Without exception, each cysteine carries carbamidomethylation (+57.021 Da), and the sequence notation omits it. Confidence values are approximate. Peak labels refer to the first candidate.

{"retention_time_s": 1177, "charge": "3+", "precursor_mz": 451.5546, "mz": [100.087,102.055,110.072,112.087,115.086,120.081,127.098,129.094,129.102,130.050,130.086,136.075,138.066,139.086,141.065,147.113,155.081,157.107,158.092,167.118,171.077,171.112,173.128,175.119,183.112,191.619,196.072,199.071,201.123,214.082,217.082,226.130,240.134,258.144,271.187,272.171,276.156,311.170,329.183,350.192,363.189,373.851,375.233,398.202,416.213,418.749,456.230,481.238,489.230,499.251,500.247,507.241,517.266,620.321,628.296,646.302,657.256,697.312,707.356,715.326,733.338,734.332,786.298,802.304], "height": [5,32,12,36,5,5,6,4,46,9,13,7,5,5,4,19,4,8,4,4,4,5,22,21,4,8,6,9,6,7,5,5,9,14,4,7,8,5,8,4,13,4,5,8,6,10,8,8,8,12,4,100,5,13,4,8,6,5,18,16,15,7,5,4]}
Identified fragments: y5+ at 507.24 | y1-H2O+ at 129.10 | Imm-E at 102.06 | internal SI-CO at 173.13 | y1+ at 147.11 | y7+ at 707.36 | b7-H2O+ at 715.33 | b7+ at 733.34 | y2-H2O+ at 258.14 | y1-NH3+ at 130.09 | y3+ at 363.19 | y6+ at 620.32 | b5-H2O+ at 499.25 | internal ES-H2O at 199.07 | b6+ at 646.30 | y5-H2O+ at 489.23 | b3+ at 329.18 | b4-H2O+ at 398.20 | y2+ at 276.16 | internal SI at 201.12 | b4+ at 416.21 | internal IG at 171.11 | b3-H2O+ at 311.17 | internal ES at 217.08 | b5+ at 517.27 | b2-NH3+ at 183.11 | b6-H2O+ at 628.30
Proposed peptide: KAESTESIGSSEK
ID confidence: 99%
Modifications: none
Calculated mass: 1351.6467 Da
Matched intensity: 61%
Residues the ladder does not order: K1-E3, G9-S10

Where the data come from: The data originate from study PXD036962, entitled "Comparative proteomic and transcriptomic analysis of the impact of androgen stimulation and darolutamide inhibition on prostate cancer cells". The sample is from Homo sapiens. Conditions of this sample: strain: VCaP; material: prostate cancer cell line. Digestion was done with trypsin. Spectra from Q Exactive Plus, fragmentation method HCD.